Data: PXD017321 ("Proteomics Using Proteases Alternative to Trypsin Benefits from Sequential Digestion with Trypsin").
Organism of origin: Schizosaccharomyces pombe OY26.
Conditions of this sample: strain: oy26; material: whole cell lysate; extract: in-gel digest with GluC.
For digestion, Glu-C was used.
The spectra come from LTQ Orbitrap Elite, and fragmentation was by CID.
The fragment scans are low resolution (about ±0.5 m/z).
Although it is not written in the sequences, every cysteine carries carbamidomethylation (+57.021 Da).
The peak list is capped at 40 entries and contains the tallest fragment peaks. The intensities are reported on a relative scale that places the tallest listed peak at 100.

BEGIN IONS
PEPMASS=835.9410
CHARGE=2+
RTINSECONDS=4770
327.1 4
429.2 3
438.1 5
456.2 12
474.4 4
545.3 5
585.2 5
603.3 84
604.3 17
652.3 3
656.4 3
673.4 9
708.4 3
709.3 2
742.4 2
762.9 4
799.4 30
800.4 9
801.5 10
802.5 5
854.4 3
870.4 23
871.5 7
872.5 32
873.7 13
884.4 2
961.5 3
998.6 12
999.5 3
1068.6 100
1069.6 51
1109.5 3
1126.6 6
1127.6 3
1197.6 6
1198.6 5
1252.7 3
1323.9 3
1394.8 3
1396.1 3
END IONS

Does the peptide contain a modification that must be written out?
None to report.

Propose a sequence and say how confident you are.
ALAAFAQKAPVPSAAEE
Reliability: high, 99%

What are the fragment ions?
327.1 = b4, 456.2 = b5-H2O, 474.4 = b5, 545.3 = b6, 585.2 = y6-H2O, 603.3 = y6, 604.3 = y6 M+1, 656.4 = b7-NH3, 673.4 = b7, 708.4 = y14²⁺, 799.4 = y8, 801.5 = b8, 802.5 = b8 M+1, 854.4 = b9-H2O, 870.4 = y9, 871.5 = y9 M+1, 872.5 = b9, 873.7 = b9 M+1, 998.6 = y10, 999.5 = y10 M+1, 1068.6 = b11, 1069.6 = b11 M+1, 1109.5 = y11-NH3, 1126.6 = y11, 1127.6 = y11 M+1, 1197.6 = y12, 1198.6 = y12 M+1, 1252.7 = b13, 1323.9 = b14, 1394.8 = b15

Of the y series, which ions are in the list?
y6, y8, y9, y10, y11, y12 and y14.

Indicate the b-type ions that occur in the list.
b4, b5, b6, b7, b8, b9, b11, b13, b14 and b15.

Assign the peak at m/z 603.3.
Ion y6 is the peak at m/z 603.3: the last 6 residues (PSAAEE), charge 1+.